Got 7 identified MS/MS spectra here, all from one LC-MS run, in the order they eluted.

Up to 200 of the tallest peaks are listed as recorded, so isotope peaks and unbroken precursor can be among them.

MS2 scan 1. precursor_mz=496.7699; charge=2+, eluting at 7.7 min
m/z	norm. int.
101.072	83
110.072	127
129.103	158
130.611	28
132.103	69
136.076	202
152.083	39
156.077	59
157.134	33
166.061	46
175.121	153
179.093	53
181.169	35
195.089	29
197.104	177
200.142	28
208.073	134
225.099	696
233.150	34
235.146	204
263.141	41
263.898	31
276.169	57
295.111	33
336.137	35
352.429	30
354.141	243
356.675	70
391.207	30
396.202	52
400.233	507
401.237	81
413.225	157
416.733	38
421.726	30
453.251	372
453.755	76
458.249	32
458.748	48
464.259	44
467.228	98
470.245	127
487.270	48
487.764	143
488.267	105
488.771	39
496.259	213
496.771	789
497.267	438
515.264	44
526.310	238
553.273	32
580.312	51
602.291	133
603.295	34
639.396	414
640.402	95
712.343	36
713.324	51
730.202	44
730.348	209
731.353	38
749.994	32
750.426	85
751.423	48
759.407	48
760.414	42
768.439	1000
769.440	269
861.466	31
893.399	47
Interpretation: SHELLHTR (99%)
Order taken from the database: none
Fragment matches:
| m/z | ion |
|---|---|
| 110.072 | immonium H |
| 175.121 | y_1 |
| 197.104 | a_2 |
| 225.099 | b_2 |
| 276.169 | y_2 |
| 336.137 | b_3-H2O |
| 354.141 | b_3 |
| 396.202 | y_3-NH3 |
| 413.225 | y_3 |
| 453.251 | y_7++ |
| 453.755 | y_7++ iso1 |
| 467.228 | b_4 |
| 487.764 | parent-H2O++ |
| 488.267 | parent-H2O++ iso1 |
| 488.771 | parent-H2O++ iso2 |
| 496.771 | parent++ |
| 526.310 | y_4 |
| 580.312 | b_5 |
| 639.396 | y_5 |
| 640.402 | y_5 iso1 |
| 750.426 | y_6-H2O |
| 751.423 | y_6-H2O iso1 |
| 768.439 | y_6 |
| 769.440 | y_6 iso1 |

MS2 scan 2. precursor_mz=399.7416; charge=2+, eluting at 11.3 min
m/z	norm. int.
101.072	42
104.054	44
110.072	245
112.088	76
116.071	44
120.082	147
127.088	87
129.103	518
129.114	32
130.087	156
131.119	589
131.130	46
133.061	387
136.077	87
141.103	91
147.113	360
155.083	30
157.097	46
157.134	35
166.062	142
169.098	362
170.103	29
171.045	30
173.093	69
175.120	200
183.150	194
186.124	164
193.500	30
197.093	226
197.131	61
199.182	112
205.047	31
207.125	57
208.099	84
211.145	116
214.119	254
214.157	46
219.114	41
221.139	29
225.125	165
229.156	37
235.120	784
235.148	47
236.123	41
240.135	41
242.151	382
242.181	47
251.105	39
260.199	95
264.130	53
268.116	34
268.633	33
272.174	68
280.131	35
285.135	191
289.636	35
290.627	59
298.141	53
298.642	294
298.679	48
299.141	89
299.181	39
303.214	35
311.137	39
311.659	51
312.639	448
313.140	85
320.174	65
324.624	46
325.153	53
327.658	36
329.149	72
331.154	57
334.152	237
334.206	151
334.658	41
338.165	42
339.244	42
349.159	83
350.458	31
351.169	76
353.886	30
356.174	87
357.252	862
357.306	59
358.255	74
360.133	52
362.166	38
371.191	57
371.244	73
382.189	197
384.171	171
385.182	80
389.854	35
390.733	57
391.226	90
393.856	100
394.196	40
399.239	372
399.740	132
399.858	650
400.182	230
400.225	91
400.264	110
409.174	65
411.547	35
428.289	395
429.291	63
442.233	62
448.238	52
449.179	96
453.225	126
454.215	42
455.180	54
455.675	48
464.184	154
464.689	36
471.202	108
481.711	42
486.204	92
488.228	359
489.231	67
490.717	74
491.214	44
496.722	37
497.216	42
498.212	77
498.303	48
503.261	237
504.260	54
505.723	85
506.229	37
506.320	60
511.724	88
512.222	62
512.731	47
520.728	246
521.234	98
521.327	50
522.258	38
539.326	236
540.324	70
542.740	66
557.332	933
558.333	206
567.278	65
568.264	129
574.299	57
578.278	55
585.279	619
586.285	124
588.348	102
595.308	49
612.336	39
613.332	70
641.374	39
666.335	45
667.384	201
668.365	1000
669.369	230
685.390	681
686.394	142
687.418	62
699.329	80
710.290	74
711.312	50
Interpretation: LQEAPIK (99%)
Order taken from the database: none
Fragment matches:
| m/z | ion |
|---|---|
| 101.072 | immonium Q |
| 129.103 | y_1-H2O |
| 130.087 | y_1-NH3 |
| 147.113 | y_1 |
| 214.157 | a_2 |
| 225.125 | b_2-NH3 |
| 242.151 | b_2 |
| 260.199 | y_2 |
| 280.131 | int(EAP-H2O) |
| 298.141 | int(EAP) |
| 311.137 | int(QEA-H2O) |
| 329.149 | int(QEA) |
| 357.252 | y_3 |
| 358.255 | y_3 iso1 |
| 371.191 | b_3 |
| 390.733 | parent-H2O++ |
| 391.226 | parent-NH3++ |
| 399.740 | parent++ |
| 428.289 | y_4 |
| 429.291 | y_4 iso1 |
| 442.233 | b_4 |
| 522.258 | b_5-NH3 |
| 539.326 | y_5-H2O |
| 540.324 | y_5-H2O iso1 |
| 557.332 | y_5 |
| 558.333 | y_5 iso1 |
| 667.384 | y_6-H2O |
| 668.365 | y_6-NH3 |
| 669.369 | y_6-NH3 iso1 |
| 685.390 | y_6 |
| 686.394 | y_6 iso1 |

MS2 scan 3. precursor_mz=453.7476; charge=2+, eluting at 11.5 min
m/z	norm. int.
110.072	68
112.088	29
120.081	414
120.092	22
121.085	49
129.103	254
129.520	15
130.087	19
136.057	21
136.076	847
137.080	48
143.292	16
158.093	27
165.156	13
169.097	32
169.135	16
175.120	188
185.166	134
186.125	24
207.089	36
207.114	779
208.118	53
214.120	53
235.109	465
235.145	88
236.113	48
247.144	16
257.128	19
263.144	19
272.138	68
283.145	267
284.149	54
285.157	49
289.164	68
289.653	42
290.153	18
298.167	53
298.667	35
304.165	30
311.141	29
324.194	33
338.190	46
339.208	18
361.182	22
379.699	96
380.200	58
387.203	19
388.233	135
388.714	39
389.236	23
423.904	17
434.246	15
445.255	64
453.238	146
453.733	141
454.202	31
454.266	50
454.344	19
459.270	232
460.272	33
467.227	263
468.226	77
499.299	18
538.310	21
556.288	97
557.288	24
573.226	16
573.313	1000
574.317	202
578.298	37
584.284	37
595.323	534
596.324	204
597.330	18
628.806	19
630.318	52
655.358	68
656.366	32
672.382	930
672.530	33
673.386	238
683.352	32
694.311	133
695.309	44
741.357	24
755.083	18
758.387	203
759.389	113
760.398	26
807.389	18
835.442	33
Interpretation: AYVNAVNR (99%)
Order taken from the database: none
Fragment matches:
| m/z | ion |
|---|---|
| 112.088 | immonium R-NH3 |
| 136.076 | immonium Y |
| 137.080 | immonium Y iso1 |
| 158.093 | y_1-NH3 |
| 175.120 | y_1 |
| 186.125 | int(VN-CO) |
| 207.114 | a_2 |
| 208.118 | a_2 iso1 |
| 214.120 | int(VN) |
| 235.109 | b_2 |
| 236.113 | b_2 iso1 |
| 272.138 | y_2-NH3 |
| 285.157 | int(VNA) |
| 289.164 | y_2 |
| 388.233 | y_3 |
| 389.236 | y_3 iso1 |
| 459.270 | y_4 |
| 460.272 | y_4 iso1 |
| 556.288 | y_5-NH3 |
| 557.288 | y_5-NH3 iso1 |
| 573.313 | y_5 |
| 574.317 | y_5 iso1 |
| 655.358 | y_6-NH3 |
| 656.366 | y_6-NH3 iso1 |
| 672.382 | y_6 |
| 673.386 | y_6 iso1 |
| 835.442 | y_7 |

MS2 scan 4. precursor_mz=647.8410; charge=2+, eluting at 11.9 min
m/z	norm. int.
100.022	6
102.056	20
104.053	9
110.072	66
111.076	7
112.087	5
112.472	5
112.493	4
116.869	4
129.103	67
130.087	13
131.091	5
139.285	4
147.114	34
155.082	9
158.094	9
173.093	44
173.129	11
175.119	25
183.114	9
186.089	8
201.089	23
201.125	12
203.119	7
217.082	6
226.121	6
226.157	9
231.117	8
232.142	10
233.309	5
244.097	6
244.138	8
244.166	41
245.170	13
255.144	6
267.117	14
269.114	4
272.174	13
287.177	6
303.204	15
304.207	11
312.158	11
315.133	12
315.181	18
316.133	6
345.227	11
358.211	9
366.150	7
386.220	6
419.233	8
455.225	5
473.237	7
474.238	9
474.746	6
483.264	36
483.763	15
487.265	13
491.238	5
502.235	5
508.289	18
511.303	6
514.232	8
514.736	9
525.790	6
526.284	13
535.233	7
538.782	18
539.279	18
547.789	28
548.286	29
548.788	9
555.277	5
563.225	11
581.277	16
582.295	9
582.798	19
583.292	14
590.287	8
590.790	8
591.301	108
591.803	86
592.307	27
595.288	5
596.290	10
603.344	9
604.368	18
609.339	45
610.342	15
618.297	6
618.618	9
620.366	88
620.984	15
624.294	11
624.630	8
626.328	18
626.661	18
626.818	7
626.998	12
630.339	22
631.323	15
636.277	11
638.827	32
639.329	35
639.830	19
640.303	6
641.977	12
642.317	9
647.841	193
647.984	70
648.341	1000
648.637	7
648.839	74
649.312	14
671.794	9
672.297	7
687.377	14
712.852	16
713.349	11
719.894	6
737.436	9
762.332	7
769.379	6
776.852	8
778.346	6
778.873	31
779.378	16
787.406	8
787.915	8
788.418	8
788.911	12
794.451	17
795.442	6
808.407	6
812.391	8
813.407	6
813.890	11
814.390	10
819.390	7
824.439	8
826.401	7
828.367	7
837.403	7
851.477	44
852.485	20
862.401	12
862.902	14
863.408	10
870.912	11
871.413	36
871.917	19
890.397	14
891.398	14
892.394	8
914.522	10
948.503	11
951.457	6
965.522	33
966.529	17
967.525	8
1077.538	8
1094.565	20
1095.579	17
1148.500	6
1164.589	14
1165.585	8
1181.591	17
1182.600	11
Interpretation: ISENGGKTYLGR (90%)
Order taken from the database: none
Fragment matches:
| m/z | ion |
|---|---|
| 102.056 | immonium E |
| 112.087 | immonium R-NH3 |
| 158.094 | y_1-NH3 |
| 173.129 | a_2 |
| 175.119 | y_1 |
| 183.114 | b_2-H2O |
| 201.125 | b_2 |
| 232.142 | y_2 |
| 312.158 | b_3-H2O |
| 345.227 | y_3 |
| 474.746 | y_9-NH3++ |
| 483.264 | y_9++ |
| 483.763 | y_9++ iso1 |
| 508.289 | y_4 |
| 538.782 | y_10-H2O++ |
| 539.279 | y_10-H2O++ iso1 |
| 547.789 | y_10++ |
| 548.286 | y_10++ iso1 |
| 548.788 | y_10++ iso2 |
| 582.295 | y_11-H2O++ |
| 582.798 | y_11-NH3++ |
| 591.301 | y_11++ |
| 591.803 | y_11++ iso1 |
| 592.307 | y_11++ iso2 |
| 609.339 | y_5 |
| 610.342 | y_5 iso1 |
| 639.329 | parent-NH3++ |
| 639.830 | parent-NH3++ iso1 |
| 647.841 | parent++ |
| 737.436 | y_6 |
| 769.379 | b_8-H2O |
| 787.406 | b_8 |
| 794.451 | y_7 |
| 851.477 | y_8 |
| 852.485 | y_8 iso1 |
| 948.503 | y_9-NH3 |
| 965.522 | y_9 |
| 966.529 | y_9 iso1 |
| 967.525 | y_9 iso2 |
| 1077.538 | y_10-NH3 |
| 1094.565 | y_10 |
| 1164.589 | y_11-NH3 |
| 1165.585 | y_11-NH3 iso1 |
| 1181.591 | y_11 |
| 1182.600 | y_11 iso1 |

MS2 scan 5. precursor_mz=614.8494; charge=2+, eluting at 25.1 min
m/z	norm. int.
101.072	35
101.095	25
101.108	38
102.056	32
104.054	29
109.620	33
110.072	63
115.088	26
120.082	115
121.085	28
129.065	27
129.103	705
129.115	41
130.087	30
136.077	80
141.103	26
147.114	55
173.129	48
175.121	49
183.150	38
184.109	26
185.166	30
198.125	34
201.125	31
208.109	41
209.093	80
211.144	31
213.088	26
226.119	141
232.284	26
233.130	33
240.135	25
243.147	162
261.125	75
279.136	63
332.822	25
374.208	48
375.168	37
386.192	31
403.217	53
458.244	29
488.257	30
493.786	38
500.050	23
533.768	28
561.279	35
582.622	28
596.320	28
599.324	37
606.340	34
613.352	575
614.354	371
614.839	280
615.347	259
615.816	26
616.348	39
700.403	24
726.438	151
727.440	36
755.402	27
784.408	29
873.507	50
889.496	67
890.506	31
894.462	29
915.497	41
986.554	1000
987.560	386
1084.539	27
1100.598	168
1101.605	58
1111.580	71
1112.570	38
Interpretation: KNPYLPLPMR (99%)
Order taken from the database: L5-L7, P8-M9
Fragment matches:
| m/z | ion |
|---|---|
| 101.108 | a_1 |
| 104.054 | immonium M |
| 129.115 | immonium R |
| 136.077 | immonium Y |
| 175.121 | y_1 |
| 183.150 | int(LP-CO) |
| 211.144 | int(LP) |
| 226.119 | b_2-NH3 |
| 233.130 | int(PY-CO) |
| 243.147 | b_2 |
| 261.125 | int(PY) |
| 374.208 | int(PYL) |
| 375.168 | int(NPY) |
| 386.192 | y_3-NH3 |
| 403.217 | y_3 |
| 488.257 | int(NPYL) |
| 493.786 | y_8++ |
| 596.320 | y_5-NH3 |
| 599.324 | b_5-NH3 |
| 606.340 | parent-NH3++ |
| 726.438 | y_6 |
| 727.440 | y_6 iso1 |
| 889.496 | y_7 |
| 890.506 | y_7 iso1 |
| 986.554 | y_8 |
| 987.560 | y_8 iso1 |
| 1100.598 | y_9 |
| 1101.605 | y_9 iso1 |

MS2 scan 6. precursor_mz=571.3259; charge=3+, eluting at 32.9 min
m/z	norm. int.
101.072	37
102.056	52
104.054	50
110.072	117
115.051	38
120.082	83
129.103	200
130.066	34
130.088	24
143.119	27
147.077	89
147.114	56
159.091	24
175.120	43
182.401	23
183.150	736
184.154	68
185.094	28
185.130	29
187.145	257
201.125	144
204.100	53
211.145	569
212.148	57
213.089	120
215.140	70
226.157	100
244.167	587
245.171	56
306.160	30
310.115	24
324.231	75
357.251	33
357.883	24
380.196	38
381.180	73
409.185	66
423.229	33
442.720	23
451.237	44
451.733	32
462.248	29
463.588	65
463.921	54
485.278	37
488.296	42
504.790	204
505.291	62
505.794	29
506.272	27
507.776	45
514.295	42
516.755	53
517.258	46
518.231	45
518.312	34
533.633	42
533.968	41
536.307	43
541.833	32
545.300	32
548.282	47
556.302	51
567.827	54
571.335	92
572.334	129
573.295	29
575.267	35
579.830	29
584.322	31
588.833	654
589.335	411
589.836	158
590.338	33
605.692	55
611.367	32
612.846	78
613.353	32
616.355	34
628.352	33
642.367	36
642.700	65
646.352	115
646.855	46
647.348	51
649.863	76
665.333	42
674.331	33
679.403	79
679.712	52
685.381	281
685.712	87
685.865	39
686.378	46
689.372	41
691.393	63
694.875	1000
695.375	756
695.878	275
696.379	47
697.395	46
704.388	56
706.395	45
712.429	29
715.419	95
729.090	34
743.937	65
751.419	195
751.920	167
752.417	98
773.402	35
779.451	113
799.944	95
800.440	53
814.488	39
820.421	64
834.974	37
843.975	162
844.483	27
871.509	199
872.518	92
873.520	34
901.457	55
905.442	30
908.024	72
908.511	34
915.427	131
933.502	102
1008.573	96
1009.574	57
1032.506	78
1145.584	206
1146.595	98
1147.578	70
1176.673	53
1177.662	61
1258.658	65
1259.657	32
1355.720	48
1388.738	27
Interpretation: LPLPDPAHGVVQMLPK (99%)
Order taken from the database: P6-A7
Fragment matches:
| m/z | ion |
|---|---|
| 101.072 | immonium Q |
| 104.054 | immonium M |
| 110.072 | immonium H |
| 129.103 | y_1-H2O |
| 130.088 | y_1-NH3 |
| 147.114 | y_1 |
| 183.150 | a_2 |
| 184.154 | a_2 iso1 |
| 185.094 | int(PD-CO) |
| 211.145 | b_2 |
| 212.148 | b_2 iso1 |
| 213.089 | int(PD) |
| 226.157 | y_2-H2O |
| 244.167 | y_2 |
| 245.171 | y_2 iso1 |
| 306.160 | int(PAH) |
| 324.231 | b_3 |
| 357.251 | y_3 |
| 381.180 | int(PDPA) |
| 423.229 | int(PLPD) |
| 462.248 | int(PAHGV) |
| 463.588 | y_13+++ |
| 463.921 | y_13+++ iso1 |
| 488.296 | y_4 |
| 504.790 | y_9++ |
| 505.291 | y_9++ iso1 |
| 505.794 | y_9++ iso2 |
| 533.633 | y_15+++ |
| 533.968 | y_15+++ iso1 |
| 536.307 | b_5 |
| 588.833 | y_11++ |
| 589.335 | y_11++ iso1 |
| 589.836 | y_11++ iso2 |
| 590.338 | y_11++ iso3 |
| 612.846 | b_12++ |
| 613.353 | b_12++ iso1 |
| 616.355 | y_5 |
| 646.352 | y_12++ |
| 646.855 | y_12++ iso1 |
| 685.865 | y_13-H2O++ |
| 694.875 | y_13++ |
| 695.375 | y_13++ iso1 |
| 695.878 | y_13++ iso2 |
| 696.379 | y_13++ iso3 |
| 715.419 | y_6 |
| 751.419 | y_14++ |
| 751.920 | y_14++ iso1 |
| 752.417 | y_14++ iso2 |
| 799.944 | y_15++ |
| 800.440 | y_15++ iso1 |
| 814.488 | y_7 |
| 871.509 | y_8 |
| 872.518 | y_8 iso1 |
| 873.520 | y_8 iso2 |
| 1008.573 | y_9 |
| 1009.574 | y_9 iso1 |
| 1176.673 | y_11 |
| 1355.720 | b_13 |
| 1388.738 | y_13 |

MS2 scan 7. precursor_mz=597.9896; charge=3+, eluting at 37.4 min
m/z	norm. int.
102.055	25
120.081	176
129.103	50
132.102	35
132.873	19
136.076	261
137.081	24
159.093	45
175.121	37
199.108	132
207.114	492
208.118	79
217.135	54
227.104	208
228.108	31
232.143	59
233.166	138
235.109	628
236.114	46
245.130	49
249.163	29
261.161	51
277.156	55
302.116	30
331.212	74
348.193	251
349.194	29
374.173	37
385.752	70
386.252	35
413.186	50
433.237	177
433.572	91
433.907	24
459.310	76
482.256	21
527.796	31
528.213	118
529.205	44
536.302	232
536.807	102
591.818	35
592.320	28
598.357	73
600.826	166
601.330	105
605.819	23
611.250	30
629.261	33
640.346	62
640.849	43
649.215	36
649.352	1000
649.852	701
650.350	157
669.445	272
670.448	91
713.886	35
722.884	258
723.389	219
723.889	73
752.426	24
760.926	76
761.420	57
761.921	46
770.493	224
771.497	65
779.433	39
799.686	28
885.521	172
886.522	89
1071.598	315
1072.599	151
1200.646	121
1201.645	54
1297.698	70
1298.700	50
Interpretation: AYLFPEWDTPIKVGR (99%)
Order taken from the database: A1-Y2, P10-I11
Fragment matches:
| m/z | ion |
|---|---|
| 102.055 | immonium E |
| 120.081 | immonium F |
| 136.076 | immonium Y |
| 137.081 | immonium Y iso1 |
| 159.093 | immonium W |
| 175.121 | y_1 |
| 199.108 | int(TP) |
| 207.114 | a_2 |
| 208.118 | a_2 iso1 |
| 217.135 | int(FP-CO) |
| 227.104 | int(PE) |
| 228.108 | int(PE) iso1 |
| 232.143 | y_2 |
| 233.166 | int(LF-CO) |
| 235.109 | b_2 |
| 236.114 | b_2 iso1 |
| 245.130 | int(FP) |
| 249.163 | int(YL-CO) |
| 261.161 | int(LF) |
| 277.156 | int(YL) |
| 302.116 | int(WD) |
| 331.212 | y_3 |
| 348.193 | b_3 |
| 349.194 | b_3 iso1 |
| 374.173 | int(FPE) |
| 385.752 | y_7++ |
| 386.252 | y_7++ iso1 |
| 413.186 | int(PEW) |
| 459.310 | y_4 |
| 527.796 | y_9-NH3++ |
| 528.213 | int(PEWD) |
| 536.302 | y_9++ |
| 536.807 | y_9++ iso1 |
| 591.818 | y_10-H2O++ |
| 592.320 | y_10-H2O++ iso1 |
| 600.826 | y_10++ |
| 601.330 | y_10++ iso1 |
| 629.261 | int(PEWDT) |
| 640.346 | y_11-H2O++ |
| 640.849 | y_11-H2O++ iso1 |
| 649.352 | y_11++ |
| 649.852 | y_11++ iso1 |
| 650.350 | y_11++ iso2 |
| 669.445 | y_6 |
| 670.448 | y_6 iso1 |
| 713.886 | y_12-H2O++ |
| 722.884 | y_12++ |
| 723.389 | y_12++ iso1 |
| 723.889 | y_12++ iso2 |
| 770.493 | y_7 |
| 771.497 | y_7 iso1 |
| 779.433 | y_13++ |
| 885.521 | y_8 |
| 886.522 | y_8 iso1 |
| 1071.598 | y_9 |
| 1072.599 | y_9 iso1 |
| 1200.646 | y_10 |
| 1201.645 | y_10 iso1 |
| 1297.698 | y_11 |
| 1298.700 | y_11 iso1 |

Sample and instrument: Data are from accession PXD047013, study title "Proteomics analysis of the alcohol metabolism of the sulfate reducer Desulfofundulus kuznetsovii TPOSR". Taxon: Desulfofundulus sp. TPOSR. Sample details: strain: TPOSR (DSM 110707); genome: GCF_011393055.1; material: cells; treatment: methanol (20 mM) as electron donor; time: mid-exponential phase. The enzyme used for digestion was trypsin. The fragmentation method was HCD, and the measurements were made on Orbitrap Exploris 480.